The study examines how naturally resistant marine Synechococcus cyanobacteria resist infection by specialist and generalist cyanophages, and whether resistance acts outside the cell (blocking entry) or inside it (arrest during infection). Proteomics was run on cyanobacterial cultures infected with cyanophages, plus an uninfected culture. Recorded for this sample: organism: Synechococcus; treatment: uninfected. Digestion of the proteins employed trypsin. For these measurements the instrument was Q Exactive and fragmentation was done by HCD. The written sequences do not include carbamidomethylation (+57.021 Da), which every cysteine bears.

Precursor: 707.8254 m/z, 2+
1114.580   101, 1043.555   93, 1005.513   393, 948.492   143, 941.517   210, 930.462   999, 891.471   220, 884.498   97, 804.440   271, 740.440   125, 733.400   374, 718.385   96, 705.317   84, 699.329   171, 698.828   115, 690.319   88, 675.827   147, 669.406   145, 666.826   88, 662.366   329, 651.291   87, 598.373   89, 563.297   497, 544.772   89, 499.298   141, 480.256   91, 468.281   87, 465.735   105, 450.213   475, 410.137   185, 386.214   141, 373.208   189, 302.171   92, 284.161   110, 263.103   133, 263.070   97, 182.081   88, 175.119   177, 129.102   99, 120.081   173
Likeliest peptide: FDM[+15.9949]GGSAAVLGAM[+15.9949]R - almost certain
Calculated monoisotopic mass: 1413.6381 Da; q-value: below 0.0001; Measured neutral mass: 1413.636 Da
Peaks accounted for:
| m/z | ion |
|---|---|
| 120.081 | Imm-F |
| 175.119 | y1 |
| 263.070 | internal DM[+15.9949] |
| 263.103 | b2 |
| 386.214 | y4-CH4SO |
| 410.137 | b3 |
| 450.213 | y4 |
| 499.298 | y5-CH4SO |
| 563.297 | y5 |
| 662.366 | y6 |
| 669.406 | y7-CH4SO |
| 675.827 | precursor-CH4SO^2 |
| 733.400 | y7 |
| 740.440 | y8-CH4SO |
| 804.440 | y8 |
| 884.498 | y10-CH4SO |
| 891.471 | y9 |
| 941.517 | y11-CH4SO |
| 948.492 | y10 |
| 1005.513 | y11 |